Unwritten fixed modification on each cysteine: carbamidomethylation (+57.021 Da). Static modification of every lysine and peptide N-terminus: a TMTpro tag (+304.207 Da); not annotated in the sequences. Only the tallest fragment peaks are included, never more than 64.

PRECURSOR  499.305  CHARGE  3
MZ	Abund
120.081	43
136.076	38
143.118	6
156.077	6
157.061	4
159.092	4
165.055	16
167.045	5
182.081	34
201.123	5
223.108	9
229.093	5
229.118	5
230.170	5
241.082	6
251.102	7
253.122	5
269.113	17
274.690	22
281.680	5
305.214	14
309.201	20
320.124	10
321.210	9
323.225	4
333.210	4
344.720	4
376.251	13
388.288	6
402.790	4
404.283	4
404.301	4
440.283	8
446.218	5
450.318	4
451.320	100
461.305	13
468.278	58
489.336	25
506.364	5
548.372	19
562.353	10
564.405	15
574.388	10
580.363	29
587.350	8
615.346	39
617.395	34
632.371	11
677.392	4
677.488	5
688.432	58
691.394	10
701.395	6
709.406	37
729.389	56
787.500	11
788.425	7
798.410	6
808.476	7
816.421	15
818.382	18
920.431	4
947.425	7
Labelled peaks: 451.32 y1 +K, 580.36 y2 +E, 709.41 y3 +E, 808.48 y4 +V, 489.34 b2 +IA, 617.40 b3 +Q, 688.43 b4 +A, 787.50 b5 +V, 562.35 y2-H2O, 281.68 y2-H2O++, 691.39 y3-H2O, 305.21 cleaved tag
Possible peptides:
1. IAQAVEEK 98%
Molecular formula: C54[13C]14H116N12[15N]4O20
Explained intensity: 34%
Bond coverage: 6 of 7
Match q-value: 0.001

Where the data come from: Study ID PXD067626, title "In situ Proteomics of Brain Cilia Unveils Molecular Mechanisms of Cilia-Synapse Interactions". The analysed material came from Mus musculus. The protease here was trypsin. Peptide fragmentation: HCD.